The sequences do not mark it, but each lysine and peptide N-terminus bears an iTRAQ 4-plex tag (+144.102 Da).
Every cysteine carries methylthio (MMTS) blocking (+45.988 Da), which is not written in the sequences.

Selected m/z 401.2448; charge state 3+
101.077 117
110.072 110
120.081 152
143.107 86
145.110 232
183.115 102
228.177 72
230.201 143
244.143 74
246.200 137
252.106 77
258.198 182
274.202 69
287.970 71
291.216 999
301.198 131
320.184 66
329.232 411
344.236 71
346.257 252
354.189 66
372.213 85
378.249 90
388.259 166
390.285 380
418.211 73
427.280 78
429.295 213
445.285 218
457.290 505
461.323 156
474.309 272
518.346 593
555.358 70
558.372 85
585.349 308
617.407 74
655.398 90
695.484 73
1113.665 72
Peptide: LAQQVGAVK - 90%
Mods: only the fixed ones | Explained intensity: 58% | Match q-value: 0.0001 | Protein: Bifunctional chorismate mutase/prephenate dehydratase (DN052_02490, A0A2W1KHP9) | Residues: 30-38 | Species: Acidithiobacillus ferrooxidans | Precursor neutral mass: 1200.713 Da
Marked peaks: 145.110: cleaved tag, 230.201: a1, 258.198: b1, 291.216: y1, 329.232: b2, 390.285: y2, 429.295: a3, 457.290: b3, 461.323: y3, 518.346: y4, 585.349: b4, 617.407: y5

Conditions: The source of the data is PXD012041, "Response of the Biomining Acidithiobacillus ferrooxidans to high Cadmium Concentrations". Sample source (organism): Acidithiobacillus ferrooxidans ATCC 53993. Sample conditions: strain: ATCC 53993; material: cells; itraq mix: control (114), adapted to 100 mM CdSO4 (115), 60 min shock in 75 mM CdSO4 (116). Enzymatic digestion was performed using trypsin. Recorded on TripleTOF 5600.